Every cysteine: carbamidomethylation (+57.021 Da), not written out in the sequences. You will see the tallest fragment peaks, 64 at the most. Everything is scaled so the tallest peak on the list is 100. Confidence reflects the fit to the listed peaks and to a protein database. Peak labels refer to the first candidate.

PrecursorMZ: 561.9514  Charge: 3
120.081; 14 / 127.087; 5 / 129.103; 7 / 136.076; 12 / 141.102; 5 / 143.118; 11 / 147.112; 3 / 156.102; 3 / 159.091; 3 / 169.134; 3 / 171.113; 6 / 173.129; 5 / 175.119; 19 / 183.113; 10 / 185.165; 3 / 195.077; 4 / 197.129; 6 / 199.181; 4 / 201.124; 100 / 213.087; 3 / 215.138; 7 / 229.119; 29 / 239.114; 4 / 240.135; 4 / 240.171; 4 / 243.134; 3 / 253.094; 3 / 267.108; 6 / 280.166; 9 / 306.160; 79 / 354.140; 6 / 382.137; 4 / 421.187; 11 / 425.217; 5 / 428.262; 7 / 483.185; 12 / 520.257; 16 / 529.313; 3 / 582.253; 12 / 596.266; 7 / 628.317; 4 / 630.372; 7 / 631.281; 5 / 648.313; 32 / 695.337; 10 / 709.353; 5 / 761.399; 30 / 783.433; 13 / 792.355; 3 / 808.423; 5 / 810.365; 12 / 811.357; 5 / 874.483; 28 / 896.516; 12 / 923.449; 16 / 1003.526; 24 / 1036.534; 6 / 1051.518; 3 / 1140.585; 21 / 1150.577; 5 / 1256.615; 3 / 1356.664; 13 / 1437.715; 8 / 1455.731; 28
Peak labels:
- 175.119: y1
- 201.124: a2
- 215.138: int. EI-28
- 229.119: b2
- 239.114: int. HE-28
- 243.134: int. EI
- 253.094: int. DH
- 267.108: int. HE
- 306.160: y2
- 354.140: int. TDH
- 382.137: int. DHE
- 421.187: y3
- 483.185: int. TDHE
- 520.257: y4
- 648.313: y5
- 761.399: y6
- 792.355: b7-18
- 810.365: b7
- 874.483: y7
- 923.449: b8
- 1003.526: y8
- 1036.534: b9
- 1140.585: y9
- 1356.664: y11
- 1437.715: y12-18
- 1455.731: y12
Suggested sequence: DLVTDHEILQVDMR
Probability: 0.99
Modified residues: none; Elemental formula: C71H118N20O25S; From protein: Esterase (ybfF, A0A7H8UJD0); Residues: 38-51; Organism: Enterobacter cloacae; Precursor neutral mass: 1682.832 Da

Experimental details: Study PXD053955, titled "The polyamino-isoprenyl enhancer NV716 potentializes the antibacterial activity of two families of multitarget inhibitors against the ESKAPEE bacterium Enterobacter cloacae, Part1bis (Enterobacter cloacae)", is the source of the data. Sample from Enterobacter cloacae. Sample details: strain: ATCC 23355; material: cell lysate; extract: streptavidin enrichment of click-labelled proteins. Proteolytic enzyme: trypsin. The instrument used was Q Exactive Plus. Fragments with a clear isotope pattern were recalculated as singly charged ions.